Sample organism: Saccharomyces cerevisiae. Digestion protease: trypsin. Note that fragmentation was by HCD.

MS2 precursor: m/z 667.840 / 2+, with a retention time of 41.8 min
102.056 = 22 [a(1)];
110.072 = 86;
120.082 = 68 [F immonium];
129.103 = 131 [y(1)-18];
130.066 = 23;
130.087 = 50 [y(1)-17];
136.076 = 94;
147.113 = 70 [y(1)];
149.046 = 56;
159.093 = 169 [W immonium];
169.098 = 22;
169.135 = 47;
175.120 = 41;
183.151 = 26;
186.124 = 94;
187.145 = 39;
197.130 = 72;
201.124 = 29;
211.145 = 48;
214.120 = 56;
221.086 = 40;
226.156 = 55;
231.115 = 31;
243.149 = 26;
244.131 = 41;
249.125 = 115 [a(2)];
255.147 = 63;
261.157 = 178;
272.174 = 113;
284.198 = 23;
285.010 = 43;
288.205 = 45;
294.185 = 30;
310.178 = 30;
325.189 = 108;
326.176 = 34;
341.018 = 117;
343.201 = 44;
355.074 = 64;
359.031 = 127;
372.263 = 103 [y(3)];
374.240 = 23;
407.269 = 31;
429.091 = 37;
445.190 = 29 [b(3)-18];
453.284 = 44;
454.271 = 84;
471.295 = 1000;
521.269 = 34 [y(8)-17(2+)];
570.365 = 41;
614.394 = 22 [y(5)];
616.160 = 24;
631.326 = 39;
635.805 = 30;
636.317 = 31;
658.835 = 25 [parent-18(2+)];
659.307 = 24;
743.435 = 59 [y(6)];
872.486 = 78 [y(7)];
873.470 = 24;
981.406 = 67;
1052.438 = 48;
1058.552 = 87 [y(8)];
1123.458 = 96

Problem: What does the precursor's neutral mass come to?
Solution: 1333.665 Da, calculated as (m/z − 1.00728) × 2.

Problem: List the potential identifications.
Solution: EFWEEELPKK
Posterior probability: 99%

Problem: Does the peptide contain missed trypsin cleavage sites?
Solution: 1 skipped, after K9.